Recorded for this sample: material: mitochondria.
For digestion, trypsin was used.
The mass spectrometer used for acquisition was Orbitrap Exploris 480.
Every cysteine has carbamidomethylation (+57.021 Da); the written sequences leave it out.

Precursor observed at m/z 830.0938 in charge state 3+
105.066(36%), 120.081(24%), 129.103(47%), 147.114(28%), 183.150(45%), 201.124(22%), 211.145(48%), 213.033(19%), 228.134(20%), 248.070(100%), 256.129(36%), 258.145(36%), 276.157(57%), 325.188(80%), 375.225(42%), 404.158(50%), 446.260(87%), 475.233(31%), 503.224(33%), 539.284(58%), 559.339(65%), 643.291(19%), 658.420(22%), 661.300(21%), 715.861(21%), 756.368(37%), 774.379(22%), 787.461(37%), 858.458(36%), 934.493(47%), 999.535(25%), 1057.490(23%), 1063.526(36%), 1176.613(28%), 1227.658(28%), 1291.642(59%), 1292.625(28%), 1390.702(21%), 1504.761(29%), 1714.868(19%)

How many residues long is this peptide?
23 residues long.

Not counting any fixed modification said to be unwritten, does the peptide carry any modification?
Yes, it is modified: oxidation on M16.

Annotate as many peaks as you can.
147.114 is y1, 276.157 is y2, 375.225 is y3, 446.260 is y4, 559.339 is y5, 658.420 is y6, 787.461 is y7, 934.493 is y8, 1063.526 is y9, 1176.613 is y10, 1291.642 is y11, 1390.702 is y12, 1504.761 is y13, 1714.868 is y15, 248.070 is b2, 404.158 is b4, 503.224 is b5, 661.300 is b7, 774.379 is b8, 129.103 is y1-H2O, 258.145 is y2-H2O, 999.535 is y9-CH4SO, 643.291 is b7-H2O, 756.368 is b8-H2O, 475.233 is a5, 183.150 is int(LP-CO), 201.124 is int(SL), 211.145 is int(LP), 228.134 is int(LN), 325.188 is int(PLN), 539.284 is int(PLNVD)

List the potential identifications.
  SCVGVASLPLNVDLEM[+15.9949]EVIAVEK (very high)

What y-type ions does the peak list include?
y1, y2, y3, y4, y5, y6, y7, y8, y9, y10, y11, y12, y13 and y15.

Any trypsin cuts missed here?
The peptide contains none.

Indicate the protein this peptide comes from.
Protein MMF1, mitochondrial (MMF1, P40185), residues 122 to 144.